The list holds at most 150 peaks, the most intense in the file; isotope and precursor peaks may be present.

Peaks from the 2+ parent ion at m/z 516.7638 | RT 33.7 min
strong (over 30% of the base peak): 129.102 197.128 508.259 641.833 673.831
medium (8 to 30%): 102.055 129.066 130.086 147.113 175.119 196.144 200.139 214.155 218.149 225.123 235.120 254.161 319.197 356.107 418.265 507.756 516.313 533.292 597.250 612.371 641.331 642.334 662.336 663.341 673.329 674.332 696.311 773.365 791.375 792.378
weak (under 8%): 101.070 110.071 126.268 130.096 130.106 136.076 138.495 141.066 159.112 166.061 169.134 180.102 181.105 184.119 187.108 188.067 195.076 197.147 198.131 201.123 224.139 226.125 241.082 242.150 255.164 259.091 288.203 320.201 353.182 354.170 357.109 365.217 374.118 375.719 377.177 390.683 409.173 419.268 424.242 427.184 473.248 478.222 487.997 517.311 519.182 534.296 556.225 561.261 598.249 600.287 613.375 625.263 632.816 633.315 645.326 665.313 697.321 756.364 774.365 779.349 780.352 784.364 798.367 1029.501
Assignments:
- y1, 147.113
- y2, 218.149
- y3, 319.197
- y4, 418.265
- y5, 533.292
- y6, 662.336
- y7, 791.375
- b2, 242.150
- y1-H2O, 129.102
- y1-NH3, 130.086
- y2-H2O, 200.139
- y2-NH3, 201.123
- y7-H2O, 773.365
- b2-H2O, 224.139
- b2-NH3, 225.123
- b3-H2O, 353.182
- b5-H2O, 597.250
- a1, 101.070
- a2, 214.155
- prec-H2O++, 507.756
- internal EED-H2O, 356.107
- internal EED, 374.118
- imm E, 102.055
- y1-H2O isotope, 130.106
- b2-NH3 isotope, 226.125
- y3 isotope, 320.201
- internal EED-H2O isotope, 357.109
- y4 isotope, 419.268
- y5 isotope, 534.296
- b5-H2O isotope, 598.249
- y6 isotope, 663.341
- y7-H2O isotope, 774.365
- y7 isotope, 792.378
Top candidate: QIEEDVTAK
Est. probability: 0.99
Mods: none | Elemental formula: C43H73N11O18 | Backbone bonds with an ion: 7 of 8 | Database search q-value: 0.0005 | Protein's organism: Drosophila melanogaster | Neutral mass: 1031.513 Da | Order not shown by the fragments: Q1-I2

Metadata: This sample is of Drosophila melanogaster origin. Recorded for this sample: strain: w1118; material: sperm from seminal vesicles; time: 7 days old; medium: cornmeal medium. Protein digestion was performed with trypsin. What were the spectra measured on? Q Exactive.